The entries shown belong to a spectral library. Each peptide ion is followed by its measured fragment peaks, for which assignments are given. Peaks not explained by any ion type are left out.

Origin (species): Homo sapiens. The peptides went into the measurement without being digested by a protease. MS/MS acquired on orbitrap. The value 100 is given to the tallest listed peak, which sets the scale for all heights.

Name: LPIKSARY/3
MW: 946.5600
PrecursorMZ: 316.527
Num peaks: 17
136.076 5 immonium Y
183.150 49 a2+
211.145 6 b2+
242.187 2 int IK
321.156 4 y2-NH3+
338.183 2 y2+
369.219 2 y6++
409.220 5 y3+
443.272 4 int KSAR
496.253 42 y4+
606.336 3 y5-H2O+
607.322 13 y5-NH3+
624.348 100 y5+
719.423 1 y6-H2O+
720.405 3 y6-NH3+
737.432 43 y6+
834.486 16 y7+
Assignment confidence: near certain, 99%